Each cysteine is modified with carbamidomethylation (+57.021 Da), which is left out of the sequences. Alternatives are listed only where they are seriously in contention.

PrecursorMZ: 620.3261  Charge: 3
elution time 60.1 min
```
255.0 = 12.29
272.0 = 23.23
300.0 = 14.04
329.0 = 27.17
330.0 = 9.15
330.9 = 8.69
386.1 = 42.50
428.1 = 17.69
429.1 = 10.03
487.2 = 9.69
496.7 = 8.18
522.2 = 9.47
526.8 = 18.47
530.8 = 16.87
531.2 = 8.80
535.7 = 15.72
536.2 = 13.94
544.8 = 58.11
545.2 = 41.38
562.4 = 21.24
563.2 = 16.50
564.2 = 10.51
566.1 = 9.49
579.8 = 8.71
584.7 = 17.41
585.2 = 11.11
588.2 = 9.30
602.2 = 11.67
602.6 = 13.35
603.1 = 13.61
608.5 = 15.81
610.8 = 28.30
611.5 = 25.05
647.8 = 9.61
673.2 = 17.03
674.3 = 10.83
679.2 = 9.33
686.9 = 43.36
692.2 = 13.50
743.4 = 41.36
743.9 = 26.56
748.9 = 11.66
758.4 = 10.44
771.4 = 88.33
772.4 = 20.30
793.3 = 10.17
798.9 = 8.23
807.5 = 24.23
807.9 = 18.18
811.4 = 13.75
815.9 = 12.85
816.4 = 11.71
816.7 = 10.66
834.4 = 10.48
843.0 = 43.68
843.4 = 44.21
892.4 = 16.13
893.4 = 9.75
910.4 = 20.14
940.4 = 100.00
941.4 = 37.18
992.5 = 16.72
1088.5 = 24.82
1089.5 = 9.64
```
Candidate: SSAQITVHYTPESLLGR
Probability correct: 50%
Alternatives: SSAQITVHYTPESLIGR 50%
Observed mass: 1857.956 Da
Labelled peaks for the first candidate: 545.2: y5, 771.4: y7, 386.1: y7(2+), 686.9: y12(2+), 743.4: y13(2+), 807.5: y14(2+), 487.2: b5, 588.2: b6, 1088.5: b10, 544.8: b10(2+), 748.9: b14-H2O(2+), 843.0: y15(2+) or b16(2+), 772.4: y7 M+1, 1089.5: b10 M+1

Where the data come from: The sample is from Rhizobium cf. leguminosarum. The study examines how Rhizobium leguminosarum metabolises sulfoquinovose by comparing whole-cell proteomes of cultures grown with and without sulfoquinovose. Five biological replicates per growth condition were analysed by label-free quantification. Experimental condition: material: whole cell lysate; treatment: sulfoquinovose. Protease used: trypsin. Instrument: LTQ Orbitrap Elite, CID. The fragment scans are low resolution (about ±0.5 m/z).